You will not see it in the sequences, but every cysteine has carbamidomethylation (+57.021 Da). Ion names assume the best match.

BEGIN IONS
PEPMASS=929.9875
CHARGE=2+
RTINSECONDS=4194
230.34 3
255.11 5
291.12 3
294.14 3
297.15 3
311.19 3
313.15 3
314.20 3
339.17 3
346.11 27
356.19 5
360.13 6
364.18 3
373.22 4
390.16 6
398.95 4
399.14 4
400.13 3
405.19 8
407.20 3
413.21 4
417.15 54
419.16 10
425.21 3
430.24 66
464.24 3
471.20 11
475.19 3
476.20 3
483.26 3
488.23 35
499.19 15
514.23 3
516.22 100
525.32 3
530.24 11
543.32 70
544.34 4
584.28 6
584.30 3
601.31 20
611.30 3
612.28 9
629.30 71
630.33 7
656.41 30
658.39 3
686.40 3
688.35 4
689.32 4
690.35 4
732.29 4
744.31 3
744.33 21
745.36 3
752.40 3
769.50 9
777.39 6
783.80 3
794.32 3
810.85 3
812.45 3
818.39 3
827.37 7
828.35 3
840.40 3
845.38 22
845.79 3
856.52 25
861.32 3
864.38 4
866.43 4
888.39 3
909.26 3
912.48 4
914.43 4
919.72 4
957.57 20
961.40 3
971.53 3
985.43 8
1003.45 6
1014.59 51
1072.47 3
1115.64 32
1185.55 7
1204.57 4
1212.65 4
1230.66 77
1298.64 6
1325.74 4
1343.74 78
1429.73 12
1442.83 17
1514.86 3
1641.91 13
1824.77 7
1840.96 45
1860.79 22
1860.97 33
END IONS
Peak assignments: y(3) +PTR at 373.22, y(4) +G at 430.24, y(5) +I at 543.32, y(6) +I at 656.41, y(7) +L at 769.50, y(8) +S at 856.52, y(9) +T at 957.57, y(10) +G at 1014.59, y(11) +T at 1115.64, y(12) +D at 1230.66, y(13) +I at 1343.74, y(14) +V at 1442.83, y(16) +QA at 1641.91, b(3) +GCQ at 346.11, b(4) +A at 417.15, b(5) +V at 516.22, b(6) +I at 629.30, b(7) +D at 744.33, b(8) +T at 845.38, b(10) +GT at 1003.45, b(14) at 1429.73, y(3)-NH3 at 356.19, y(4)-NH3 at 413.21, y(5)-H2O at 525.32, y(12)-H2O at 1212.65, y(13)-H2O at 1325.74, y(16)-H2O++ at 812.45, b(4)-H2O at 399.14, b(4)-NH3 at 400.13, b(5)-NH3 at 499.19, b(6)-H2O at 611.30, b(6)-NH3 at 612.28, b(8)-H2O at 827.37, b(8)-NH3 at 828.35, b(10)-H2O at 985.43, b(11)-H2O at 1072.47, b(12)-H2O at 1185.55, b(13)-H2O at 1298.64, a(5) at 488.23, a(6) at 601.31, int. SLI at 314.20, int. CQA at 360.13
Possible identities: {"GCQAVIDTGTSLIIGPTR": "99%"}
Mass error: -0.8 ppm
Bonds covered: 14 of 17
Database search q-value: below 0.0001
Observed mass: 1857.960 Da
Stretches of unproven order: G1-C2, P16-R18

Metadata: The peptides come from proteins digested with trypsin. The experiment used timsTOF Pro as its mass spectrometer.